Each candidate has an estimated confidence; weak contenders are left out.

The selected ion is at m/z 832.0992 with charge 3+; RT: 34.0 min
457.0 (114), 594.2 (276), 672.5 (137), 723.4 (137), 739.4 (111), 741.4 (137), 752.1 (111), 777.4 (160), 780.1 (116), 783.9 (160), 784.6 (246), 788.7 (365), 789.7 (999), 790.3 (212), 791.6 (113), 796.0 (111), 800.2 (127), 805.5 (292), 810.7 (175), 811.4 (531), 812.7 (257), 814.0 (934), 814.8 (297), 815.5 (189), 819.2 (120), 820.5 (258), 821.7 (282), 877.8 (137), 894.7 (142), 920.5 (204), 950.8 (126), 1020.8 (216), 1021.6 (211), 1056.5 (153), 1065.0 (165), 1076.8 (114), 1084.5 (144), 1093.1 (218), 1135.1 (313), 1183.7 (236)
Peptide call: GAPVEGEVIHIDNDEVILNIGYK
Confidence: 99%
PTMs: none
Formula: C111H176N28O37
Theoretical neutral mass: 2493.2751 Da
Error: +0.3 ppm
Explained intensity: 33%
Bond coverage: 9 of 22
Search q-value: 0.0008
Protein's organism: Eubacterium limosum
Measured neutral mass: 2493.276 Da
Stretches of unproven order: G1-A2, V4-V8, I9-E15, N19-I20, Y22-K23
Peak annotations:
- 594.2: y5
- 739.4: b8
- 788.7: b15(2+)
- 789.7: y21(3+)
- 820.5: y7
- 894.7: b17(2+)
- 1065.0: b20(2+)
- 1093.1: b21(2+)
- 1135.1: y20(2+)
- 1183.7: y21(2+)

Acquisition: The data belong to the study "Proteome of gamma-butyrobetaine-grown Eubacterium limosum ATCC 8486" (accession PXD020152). The sample analysed here came from Eubacterium limosum. Sample details: strain: ATCC 8486; genome: CP019962.1; material: cells; treatment: gamma-butyrobetaine as growth substrate; dose: 50 mM; medium: defined anaerobic low salt medium. Digestion enzyme: trypsin. Acquisition was done on Orbitrap Fusion. The fragment scans are low resolution (about ±0.5 m/z).